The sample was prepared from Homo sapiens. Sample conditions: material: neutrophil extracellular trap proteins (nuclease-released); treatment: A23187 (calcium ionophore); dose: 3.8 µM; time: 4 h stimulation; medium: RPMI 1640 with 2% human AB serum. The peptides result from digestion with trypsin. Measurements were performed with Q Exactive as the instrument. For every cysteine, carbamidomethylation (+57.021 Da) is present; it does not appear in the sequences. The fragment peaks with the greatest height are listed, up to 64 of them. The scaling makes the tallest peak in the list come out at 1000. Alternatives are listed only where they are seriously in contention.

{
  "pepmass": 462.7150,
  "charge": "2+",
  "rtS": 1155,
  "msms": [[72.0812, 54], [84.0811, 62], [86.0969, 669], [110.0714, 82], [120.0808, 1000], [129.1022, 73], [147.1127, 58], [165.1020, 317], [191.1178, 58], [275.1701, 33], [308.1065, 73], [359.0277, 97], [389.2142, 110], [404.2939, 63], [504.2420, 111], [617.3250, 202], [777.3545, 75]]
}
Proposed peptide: FCLDNGAK - 99%
Modifications: only the fixed ones
Chemical formula: C39H61N11O13S
Monoisotopic mass: 923.4171 Da
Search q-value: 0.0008
Protein match: Phosphoglycerate kinase 1 (PGK1, P00558)
Location: 49-56
Measured neutral mass: 923.415 Da
Order not fixed by the main ion series: G6-A7
Labelled peaks: 120.0808 [Imm-F] | 86.0969 [Imm-L/I] | 617.3250 [y6] | 504.2420 [y5] | 389.2142 [y4] | 777.3545 [y7] | 129.1022 [y1-18] | 308.1065 [b2] | 84.0811 [Imm-K-17] | 147.1127 [y1] | 275.1701 [y3]